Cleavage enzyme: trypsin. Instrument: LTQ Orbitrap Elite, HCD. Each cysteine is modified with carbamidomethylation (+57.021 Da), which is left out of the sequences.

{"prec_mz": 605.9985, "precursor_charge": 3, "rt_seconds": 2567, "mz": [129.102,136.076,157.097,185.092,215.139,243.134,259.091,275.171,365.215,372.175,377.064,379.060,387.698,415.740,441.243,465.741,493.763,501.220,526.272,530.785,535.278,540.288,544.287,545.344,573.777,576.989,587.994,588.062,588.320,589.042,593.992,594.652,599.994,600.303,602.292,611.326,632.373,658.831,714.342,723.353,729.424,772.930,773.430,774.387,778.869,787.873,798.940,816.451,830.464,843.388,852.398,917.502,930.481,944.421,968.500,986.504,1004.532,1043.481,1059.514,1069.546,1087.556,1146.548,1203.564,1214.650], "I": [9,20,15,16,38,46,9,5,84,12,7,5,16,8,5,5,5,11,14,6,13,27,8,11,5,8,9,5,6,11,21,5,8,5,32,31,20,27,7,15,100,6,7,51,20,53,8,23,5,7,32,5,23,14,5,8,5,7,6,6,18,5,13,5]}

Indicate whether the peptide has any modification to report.
No, nothing to report.

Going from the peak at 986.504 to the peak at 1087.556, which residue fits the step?
The difference is 101.052, which corresponds to threonine (T), residue mass 101.048.

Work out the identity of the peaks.
y7 729.424
y7++ 365.215
y16++ 816.451
y6 632.373
b11 1087.556
b2 185.092
a2 157.097
b11-H2O++ 535.278
y5 545.344
b11++ 544.287
y17+++ 576.989
y8++ 415.740
b10 986.504
precursor-H2O+++ 599.994
y15++ isotope 773.430
y15++ 772.930
b11-H2O 1069.546
y9 917.502
y8 830.464
y12 1214.650
y10 1004.532
b10-H2O 968.500
b10++ 493.763
b9-H2O++ 441.243

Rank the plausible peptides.
SPSTTKPLSSTPSGSLLR, 99%